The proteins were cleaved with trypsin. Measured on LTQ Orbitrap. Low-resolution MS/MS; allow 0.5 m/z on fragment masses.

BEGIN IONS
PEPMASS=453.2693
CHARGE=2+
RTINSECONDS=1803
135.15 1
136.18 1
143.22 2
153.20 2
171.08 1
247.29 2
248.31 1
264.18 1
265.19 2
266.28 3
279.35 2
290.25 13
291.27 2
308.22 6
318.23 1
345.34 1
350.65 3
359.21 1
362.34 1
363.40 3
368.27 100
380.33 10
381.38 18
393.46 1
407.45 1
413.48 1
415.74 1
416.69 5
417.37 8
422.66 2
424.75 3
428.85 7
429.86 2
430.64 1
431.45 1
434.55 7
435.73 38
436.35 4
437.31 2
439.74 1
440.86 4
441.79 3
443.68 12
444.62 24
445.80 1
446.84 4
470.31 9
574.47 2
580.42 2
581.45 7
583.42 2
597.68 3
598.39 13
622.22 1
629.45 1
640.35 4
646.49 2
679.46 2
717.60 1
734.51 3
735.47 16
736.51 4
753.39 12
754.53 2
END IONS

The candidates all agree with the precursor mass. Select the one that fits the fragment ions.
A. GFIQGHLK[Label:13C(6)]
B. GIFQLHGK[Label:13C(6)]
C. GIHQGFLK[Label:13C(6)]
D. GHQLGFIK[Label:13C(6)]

C

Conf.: 0.99
Fragment ions: 143.22: a(2), 266.28: y(2), 290.25: b(3)-18, 308.22: b(3), 368.27: y(6)(2+), 424.75: y(7)(2+), 436.35: b(4), 444.62: parent-18(2+), 470.31: y(4), 580.42: y(5)-18, 581.45: y(5)-17, 598.39: y(5), 640.35: b(6), 735.47: y(6), 753.39: b(7), 754.53: b(7) M+1